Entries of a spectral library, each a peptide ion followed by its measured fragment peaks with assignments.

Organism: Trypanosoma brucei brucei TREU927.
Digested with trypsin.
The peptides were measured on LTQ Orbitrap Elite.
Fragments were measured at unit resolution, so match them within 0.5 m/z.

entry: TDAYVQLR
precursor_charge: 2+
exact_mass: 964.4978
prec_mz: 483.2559
m/z                    RelativeIntensity [%]  Annotation
171.00                 7.6
175.09                 11.2                   y1
189.09                 7.9                    a2
217.04                 50.3                   b2
288.12                 42.8                   b3 or y2
375.60                 7.8
382.71                 10.8
395.63                 8.7
405.21                 13.3
411.19                 7.6
416.24                 43.9                   y3
419.86                 10.0
423.14                 14.8                   a4
433.22                 14.1                   b4-18 or y7^2+
451.07                 52.8                   b4
453.91                 7.2
456.27                 7.2
459.40                 7.7
461.05                 11.8
461.77                 37.1
462.90                 13.0
465.23                 20.1
466.19                 9.3
467.45                 9.5
468.21                 16.0
471.23                 13.0
472.17                 16.4
473.97                 100.0                  precursor-18^2+
474.89                 30.2
515.31                 97.5                   y4
516.32                 15.8                   y4 iso1
546.39                 22.2
550.31                 21.0                   b5
628.61                 9.1
658.40                 7.0
678.38                 60.2                   y5
679.44                 8.3                    y5 iso1
722.48                 17.4
749.41                 61.4                   y6
750.50                 16.7                   y6 iso1
$$$$
Match probability: 0.99

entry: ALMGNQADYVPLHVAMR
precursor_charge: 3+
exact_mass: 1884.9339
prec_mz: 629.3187
m/z                    RelativeIntensity [%]  Annotation
271.14                 3.0
373.33                 3.1                    b4
412.59                 11.6                   y7^2+
461.81                 3.0
499.00                 5.2
543.53                 9.4                    y9^2+
546.36                 5.0
556.85                 3.0
562.49                 8.0
568.24                 100.0                  y15^3+
576.06                 8.4
592.79                 2.9
598.45                 3.2
600.71                 5.7
601.62                 4.8
605.76                 9.8                    y16^3+
606.46                 4.7
609.99                 5.3
615.49                 5.1                    b6
617.71                 6.8
618.43                 3.8
636.71                 5.3
657.62                 8.3
658.49                 3.9
692.11                 3.6
700.73                 5.4
736.38                 3.7
757.60                 9.3                    y13^2+
758.63                 4.6
773.43                 4.9
786.21                 67.1                   y14^2+
787.03                 17.5
823.50                 8.1                    y7
824.51                 5.0                    y7 iso1
843.32                 4.5
851.71                 70.4                   y15^2+
852.53                 28.4
916.57                 4.7
1014.66                4.0
1015.53                5.5
$$$$
Match probability: 0.99

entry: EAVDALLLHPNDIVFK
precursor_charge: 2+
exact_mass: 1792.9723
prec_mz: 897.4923
m/z                    RelativeIntensity [%]  Annotation
294.13                 8.2                    y2
393.24                 6.6                    y3
397.13                 7.0                    b4-18
468.18                 9.2                    b5-18
506.29                 18.6                   y4
581.38                 14.0                   b6-18
599.36                 12.0                   b6
613.25                 7.7
667.43                 6.2
690.55                 23.8                   y12^2+
694.41                 14.5                   b7-18
712.39                 17.1                   b7
726.50                 9.4
735.45                 9.5                    y6
797.67                 8.3                    y14^2+
807.52                 6.8                    b8-18
825.47                 14.7                   b8
832.48                 97.5                   y7
833.46                 34.0                   y7 iso1
852.68                 9.4
879.76                 8.5
888.69                 22.4                   precursor-18^2+
944.62                 10.3                   b9-18
951.56                 16.7                   y8-18
952.50                 11.6
962.55                 48.1                   b9
963.62                 17.4                   b9 iso1
969.54                 100.0                  y8
970.53                 30.4                   y8 iso1
1082.59                50.5                   y9
1083.59                17.8                   y9 iso1
1195.66                29.2                   y10
1196.71                18.6                   y10 iso1
1288.75                13.2                   b12
1289.69                7.2                    b12 iso1
1308.83                8.2                    y11
1401.72                8.2                    b13
1482.83                6.0                    b14-18
1500.82                16.5                   b14
1501.80                11.3                   b14 iso1
$$$$
Match probability: 0.99

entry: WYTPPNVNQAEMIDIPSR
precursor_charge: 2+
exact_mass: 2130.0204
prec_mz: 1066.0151
m/z                    RelativeIntensity [%]  Annotation
359.14                 7.0                    y3
451.29                 2.3                    b3
472.34                 9.5                    y4
473.27                 2.4                    y4 iso1
587.35                 3.9                    y5
700.50                 2.2                    y6
792.70                 3.1                    y14^2+
831.62                 2.9                    y7
832.54                 3.6
841.11                 100.0                  y15^2+
841.96                 13.5
858.35                 2.0
873.86                 1.4
882.72                 5.7
891.64                 21.2                   y16^2+
892.52                 2.7
960.59                 2.3                    y8
1031.57                2.8                    y9
1045.14                1.7
1048.64                3.1
1152.90                3.1
1153.70                2.0
1203.95                1.7
1209.58                3.3
1210.49                2.9
1273.74                6.0                    y11
1274.77                3.1                    y11 iso1
1310.56                2.0
1311.59                2.2
1327.32                1.5
1583.84                2.1                    y14
1584.80                2.7
1659.75                2.5                    b14
1660.82                2.9                    b14 iso1
1680.93                5.9                    y15
1681.87                3.8                    y15 iso1
1755.88                2.7                    b15-17
1772.88                3.6                    b15
1773.86                2.0                    b15 iso1
1774.93                1.9
$$$$
Match probability: 0.99